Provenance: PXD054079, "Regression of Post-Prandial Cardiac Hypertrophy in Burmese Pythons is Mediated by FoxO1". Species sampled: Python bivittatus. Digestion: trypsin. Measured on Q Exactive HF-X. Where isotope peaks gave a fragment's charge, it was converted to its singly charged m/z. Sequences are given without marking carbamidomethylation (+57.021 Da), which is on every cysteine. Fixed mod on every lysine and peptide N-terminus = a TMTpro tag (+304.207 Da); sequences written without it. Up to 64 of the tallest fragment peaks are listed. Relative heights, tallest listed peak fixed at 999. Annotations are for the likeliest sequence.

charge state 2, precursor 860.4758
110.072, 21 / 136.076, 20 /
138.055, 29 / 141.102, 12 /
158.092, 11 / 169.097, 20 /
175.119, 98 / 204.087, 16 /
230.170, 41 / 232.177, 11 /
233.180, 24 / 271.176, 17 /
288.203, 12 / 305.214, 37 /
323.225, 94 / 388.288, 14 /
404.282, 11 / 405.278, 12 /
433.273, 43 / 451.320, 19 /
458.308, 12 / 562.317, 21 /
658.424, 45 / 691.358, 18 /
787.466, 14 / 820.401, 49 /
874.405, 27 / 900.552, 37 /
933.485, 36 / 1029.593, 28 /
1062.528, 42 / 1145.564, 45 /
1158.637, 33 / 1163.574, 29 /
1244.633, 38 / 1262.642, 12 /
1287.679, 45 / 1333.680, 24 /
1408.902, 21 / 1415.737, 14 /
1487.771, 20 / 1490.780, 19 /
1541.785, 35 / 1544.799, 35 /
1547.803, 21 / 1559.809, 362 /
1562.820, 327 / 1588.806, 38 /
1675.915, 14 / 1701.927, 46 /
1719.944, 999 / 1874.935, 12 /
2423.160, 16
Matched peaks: [(158.092, "y1-NH3+"), (175.119, "y1+"), (271.176, "y2-NH3+"), (288.203, "y2+"), (305.214, "intact tag"), (405.278, "a1+"), (433.273, "b1+"), (458.308, "y4+"), (562.317, "b2+"), (658.424, "y6+"), (691.358, "b3+"), (787.466, "y7+"), (820.401, "b4+"), (900.552, "y8+"), (933.485, "b5+"), (1029.593, "y9+"), (1062.528, "b6+"), (1145.564, "b7-H2O+"), (1158.637, "y10+"), (1163.574, "b7+"), (1244.633, "b8-H2O+"), (1262.642, "b8+"), (1287.679, "y11+"), (1333.680, "b9+"), (1719.944, "p+")]
Call: QEEELETVAVLR
Estimated confidence: 0.99
Explained intensity: 57%; Backbone bonds with an ion: 11 of 11; Stretches of unproven order: none